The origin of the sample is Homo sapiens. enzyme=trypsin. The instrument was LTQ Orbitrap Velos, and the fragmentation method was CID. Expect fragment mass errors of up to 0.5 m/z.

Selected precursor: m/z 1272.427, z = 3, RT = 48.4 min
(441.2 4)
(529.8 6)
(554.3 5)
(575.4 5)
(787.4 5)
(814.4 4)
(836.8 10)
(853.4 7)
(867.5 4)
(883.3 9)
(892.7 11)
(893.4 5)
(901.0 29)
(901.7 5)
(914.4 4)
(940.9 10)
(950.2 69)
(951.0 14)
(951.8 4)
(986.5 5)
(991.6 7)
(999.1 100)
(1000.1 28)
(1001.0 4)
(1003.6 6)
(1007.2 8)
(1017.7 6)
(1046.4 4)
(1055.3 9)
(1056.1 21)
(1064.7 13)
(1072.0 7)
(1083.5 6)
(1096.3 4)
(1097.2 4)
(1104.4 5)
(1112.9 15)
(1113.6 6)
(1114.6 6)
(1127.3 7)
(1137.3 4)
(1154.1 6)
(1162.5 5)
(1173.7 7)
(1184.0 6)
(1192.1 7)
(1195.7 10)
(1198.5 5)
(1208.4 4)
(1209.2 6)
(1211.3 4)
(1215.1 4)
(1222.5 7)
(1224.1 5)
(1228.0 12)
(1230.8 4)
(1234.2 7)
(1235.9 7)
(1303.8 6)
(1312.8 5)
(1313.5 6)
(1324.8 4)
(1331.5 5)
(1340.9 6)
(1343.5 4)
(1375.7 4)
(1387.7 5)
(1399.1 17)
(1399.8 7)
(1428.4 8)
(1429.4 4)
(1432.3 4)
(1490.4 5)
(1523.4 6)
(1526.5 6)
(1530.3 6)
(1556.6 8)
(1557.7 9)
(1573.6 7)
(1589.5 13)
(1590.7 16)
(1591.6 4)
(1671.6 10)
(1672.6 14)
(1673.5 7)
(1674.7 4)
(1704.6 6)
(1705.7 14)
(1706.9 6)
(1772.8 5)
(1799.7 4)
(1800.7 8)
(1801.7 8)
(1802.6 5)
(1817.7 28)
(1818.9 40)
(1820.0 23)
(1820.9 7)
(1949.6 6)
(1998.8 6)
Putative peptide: no confident match
Precursor neutral mass: 3814.259 Da